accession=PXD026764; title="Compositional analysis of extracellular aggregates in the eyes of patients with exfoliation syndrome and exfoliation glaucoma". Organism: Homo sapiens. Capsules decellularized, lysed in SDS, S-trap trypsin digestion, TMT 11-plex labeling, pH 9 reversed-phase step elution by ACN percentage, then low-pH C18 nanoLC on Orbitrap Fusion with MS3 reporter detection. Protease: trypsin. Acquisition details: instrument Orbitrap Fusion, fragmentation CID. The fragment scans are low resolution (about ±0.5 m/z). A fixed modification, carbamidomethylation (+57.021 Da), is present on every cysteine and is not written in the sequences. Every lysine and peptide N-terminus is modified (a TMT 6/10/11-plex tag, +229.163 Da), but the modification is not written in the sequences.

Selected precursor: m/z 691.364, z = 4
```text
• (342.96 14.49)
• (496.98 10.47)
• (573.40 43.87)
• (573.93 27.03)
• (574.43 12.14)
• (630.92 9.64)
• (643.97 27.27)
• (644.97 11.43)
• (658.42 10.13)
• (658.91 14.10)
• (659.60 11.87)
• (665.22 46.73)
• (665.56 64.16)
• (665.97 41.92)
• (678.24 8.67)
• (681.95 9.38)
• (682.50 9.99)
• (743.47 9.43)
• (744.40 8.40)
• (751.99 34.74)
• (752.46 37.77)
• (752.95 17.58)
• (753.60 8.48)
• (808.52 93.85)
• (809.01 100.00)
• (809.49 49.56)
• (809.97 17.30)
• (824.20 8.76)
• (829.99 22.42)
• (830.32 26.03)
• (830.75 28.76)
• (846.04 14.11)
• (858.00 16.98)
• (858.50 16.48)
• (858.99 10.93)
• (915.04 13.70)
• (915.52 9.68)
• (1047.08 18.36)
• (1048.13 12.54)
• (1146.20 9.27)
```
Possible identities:
1. LPGFSDSNVIEVEHHLQVEEVR (0.99)
PTMs: only the fixed ones | Molecular formula: C119[13C]4H193N32[15N]O39 | Intensity explained: 37% | Protein match: Lysyl oxidase homolog 3 (LOXL3, P58215) | Position in protein: 149-170 | Species: Homo sapiens | Precursor neutral mass: 2761.427 Da | Stretches of unproven order: P2-G3, S5-D6, V9-I10, E11-Q17, V18-E20, V21-R22
Assignments: 808.52 y13++ or b13++ | 573.40 y9++ or b9++ | 752.46 y12++ | 643.97 b4 | 830.32 b20+++ | 1047.08 b8 | 858.00 y14++ | 342.96 b1 | 846.04 b6 | 1048.13 b8 isotope | 644.97 b4 isotope | 496.98 b3 | 915.52 y15++ | 630.92 y5 | 1146.20 y9 or b9